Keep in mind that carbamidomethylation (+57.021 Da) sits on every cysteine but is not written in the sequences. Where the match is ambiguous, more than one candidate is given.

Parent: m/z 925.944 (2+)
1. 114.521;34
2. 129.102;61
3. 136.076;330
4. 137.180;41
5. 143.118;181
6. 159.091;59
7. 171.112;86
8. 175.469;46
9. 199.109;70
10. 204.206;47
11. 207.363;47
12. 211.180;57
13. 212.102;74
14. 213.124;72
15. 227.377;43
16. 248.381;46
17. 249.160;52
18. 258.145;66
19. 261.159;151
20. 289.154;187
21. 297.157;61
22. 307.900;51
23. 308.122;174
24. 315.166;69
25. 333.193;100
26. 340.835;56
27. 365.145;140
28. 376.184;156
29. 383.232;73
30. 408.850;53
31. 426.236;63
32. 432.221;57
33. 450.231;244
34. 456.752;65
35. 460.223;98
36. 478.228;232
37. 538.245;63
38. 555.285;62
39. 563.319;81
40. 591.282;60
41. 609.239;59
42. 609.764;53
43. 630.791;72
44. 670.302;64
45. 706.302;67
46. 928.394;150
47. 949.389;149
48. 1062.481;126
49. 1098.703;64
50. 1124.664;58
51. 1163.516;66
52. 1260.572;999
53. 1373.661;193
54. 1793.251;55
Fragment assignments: [(333.193, "y2"), (591.282, "y4"), (706.302, "y5"), (949.389, "y7"), (1062.481, "y8"), (1163.516, "y9"), (1260.572, "y10"), (630.791, "y10 2+"), (1373.661, "y11"), (171.112, "b2"), (258.145, "b3"), (315.166, "b4"), (478.228, "b5"), (129.102, "y1-H2O"), (297.157, "b4-H2O"), (460.223, "b5-H2O"), (143.118, "a2"), (450.231, "a5"), (199.109, "PT internal"), (308.122, "SGY internal"), (426.236, "PTLN internal"), (670.302, "PTLNED internal"), (136.076, "immonium Y"), (159.091, "immonium W")]
Possible sequences:
1) GISGYLPTLNEDEEWK, confident
Chemical formula: C83H123N19O29
Matched intensity: 63%
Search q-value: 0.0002
Measured neutral mass: 1849.873 Da

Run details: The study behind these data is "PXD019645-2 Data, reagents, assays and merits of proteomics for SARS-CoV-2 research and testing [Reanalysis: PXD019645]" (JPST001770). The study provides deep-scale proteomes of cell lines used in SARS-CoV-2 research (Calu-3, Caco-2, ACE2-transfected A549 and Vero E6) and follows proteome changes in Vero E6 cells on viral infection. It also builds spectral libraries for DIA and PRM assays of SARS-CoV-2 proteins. Protease used: trypsin. Instrument = Orbitrap Fusion Lumos.